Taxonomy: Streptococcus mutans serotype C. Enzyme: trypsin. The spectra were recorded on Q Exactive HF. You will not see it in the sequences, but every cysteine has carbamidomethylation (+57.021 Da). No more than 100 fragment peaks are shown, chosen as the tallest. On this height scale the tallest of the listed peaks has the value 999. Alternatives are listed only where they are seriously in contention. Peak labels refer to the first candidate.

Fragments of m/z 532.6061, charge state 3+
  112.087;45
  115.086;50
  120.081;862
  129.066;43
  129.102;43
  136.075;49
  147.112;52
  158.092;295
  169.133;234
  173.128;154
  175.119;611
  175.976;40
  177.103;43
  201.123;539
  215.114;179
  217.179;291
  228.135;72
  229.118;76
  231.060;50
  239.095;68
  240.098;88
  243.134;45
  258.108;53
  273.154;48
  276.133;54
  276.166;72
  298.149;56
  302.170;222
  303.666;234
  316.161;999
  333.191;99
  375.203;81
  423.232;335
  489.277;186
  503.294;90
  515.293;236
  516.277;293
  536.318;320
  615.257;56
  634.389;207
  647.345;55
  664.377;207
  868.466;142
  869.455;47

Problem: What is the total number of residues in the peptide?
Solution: Length: 13 residues.

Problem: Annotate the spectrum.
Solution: 175.119 y(1), 276.166 y(2), 423.232 y(3), 536.318 y(4), 664.377 y(5), 868.466 y(7), 229.118 b(2), 615.257 b(5), 158.092 y(1)-NH3, 647.345 y(5)-NH3, 201.123 a(2), 240.098 internal-EQ-H2O, 243.134 internal-LE, 258.108 internal-EQ, 276.133 internal-FQ, 112.087 R-NH3 immonium, 120.081 F immonium

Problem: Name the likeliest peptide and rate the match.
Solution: DLEQELGFQIFTR (prob. 99%)

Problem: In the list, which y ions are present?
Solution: y1, y2, y3, y4, y5 and y7.

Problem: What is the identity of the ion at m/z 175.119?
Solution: Peak at m/z 175.119, assigned y(1): the last residue (R), charge 1+.

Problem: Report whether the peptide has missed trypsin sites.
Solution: It has none.

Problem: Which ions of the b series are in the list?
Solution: b2 and b5.